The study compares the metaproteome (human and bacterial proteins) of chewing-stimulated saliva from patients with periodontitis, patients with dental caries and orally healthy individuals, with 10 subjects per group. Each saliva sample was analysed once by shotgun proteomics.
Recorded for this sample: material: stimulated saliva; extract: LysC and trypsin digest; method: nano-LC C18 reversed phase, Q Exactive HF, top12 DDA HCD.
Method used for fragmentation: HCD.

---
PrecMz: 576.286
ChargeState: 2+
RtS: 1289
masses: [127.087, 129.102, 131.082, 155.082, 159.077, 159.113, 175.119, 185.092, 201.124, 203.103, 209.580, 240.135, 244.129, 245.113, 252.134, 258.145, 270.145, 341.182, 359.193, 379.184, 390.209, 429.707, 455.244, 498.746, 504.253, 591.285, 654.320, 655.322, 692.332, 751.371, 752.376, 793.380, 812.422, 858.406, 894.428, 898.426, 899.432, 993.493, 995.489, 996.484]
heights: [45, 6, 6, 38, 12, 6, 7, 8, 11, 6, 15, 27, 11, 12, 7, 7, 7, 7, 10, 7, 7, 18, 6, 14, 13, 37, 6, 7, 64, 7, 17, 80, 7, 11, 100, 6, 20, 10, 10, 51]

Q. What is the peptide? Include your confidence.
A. ASVTTTSNASGR
Posterior probability: 0.99

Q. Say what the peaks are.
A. 131.08 a2, 159.08 b2, 175.12 y1, 185.09 internal-TT-H2O, 201.12 internal-VT, 203.10 internal-TT, 240.14 b3-H2O, 258.15 b3, 341.18 b4-H2O, 359.19 b4, 390.21 y4, 504.25 y5, 591.29 y6, 692.33 y7, 793.38 y8, 894.43 y9, 993.49 y10

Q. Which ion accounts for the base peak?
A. m/z 894.428 represents y9, namely the last 9 residues (TTTSNASGR), charge 1+.

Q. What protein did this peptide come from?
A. Keratin, type I cytoskeletal 13 (KRT13, P13646), residues 439 to 450.